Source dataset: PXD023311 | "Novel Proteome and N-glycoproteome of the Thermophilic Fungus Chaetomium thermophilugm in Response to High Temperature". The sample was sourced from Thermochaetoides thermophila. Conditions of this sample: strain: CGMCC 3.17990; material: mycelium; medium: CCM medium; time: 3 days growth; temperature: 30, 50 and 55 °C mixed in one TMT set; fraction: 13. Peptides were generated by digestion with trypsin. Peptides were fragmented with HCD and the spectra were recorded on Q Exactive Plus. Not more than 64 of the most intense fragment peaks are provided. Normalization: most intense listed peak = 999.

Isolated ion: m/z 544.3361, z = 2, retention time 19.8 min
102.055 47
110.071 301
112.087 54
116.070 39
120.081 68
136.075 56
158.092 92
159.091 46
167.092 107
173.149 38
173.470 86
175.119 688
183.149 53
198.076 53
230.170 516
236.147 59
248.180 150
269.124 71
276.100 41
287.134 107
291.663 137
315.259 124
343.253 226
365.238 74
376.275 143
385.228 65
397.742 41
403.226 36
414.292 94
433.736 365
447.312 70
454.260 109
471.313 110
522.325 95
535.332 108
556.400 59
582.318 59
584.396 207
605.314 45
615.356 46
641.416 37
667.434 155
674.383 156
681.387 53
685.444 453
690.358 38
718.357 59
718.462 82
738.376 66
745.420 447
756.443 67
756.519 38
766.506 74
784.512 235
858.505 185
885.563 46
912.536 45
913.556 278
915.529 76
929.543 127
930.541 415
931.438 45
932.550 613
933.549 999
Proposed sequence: [+229.1629]-LAGLTVER, probability 99%
Mods: a TMT 6/10/11-plex tag on the N-terminus; Elemental formula: C45[13C]4H87N12[15N]O14; Precursor mass error: -2.2 ppm; Bonds covered: 7 of 7; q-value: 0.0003; Measured neutral mass: 1086.658 Da; Stretches of unproven order: none
Labelled peaks: 102.06 = E immonium; 112.09 = R-NH3 immonium; 158.09 = y1-NH3; 175.12 = y1; 230.17 = intact tag; 287.13 = y2-NH3; 315.26 = a1; 343.25 = b1; 403.23 = y3; 414.29 = b2; 471.31 = b3; 535.33 = prec-H2O²⁺; 556.40 = a4; 584.40 = b4; 667.43 = b5-H2O; 674.38 = y6; 685.44 = b5; 745.42 = y7; 756.52 = a6; 766.51 = b6-H2O; 784.51 = b6; 885.56 = a7; 913.56 = b7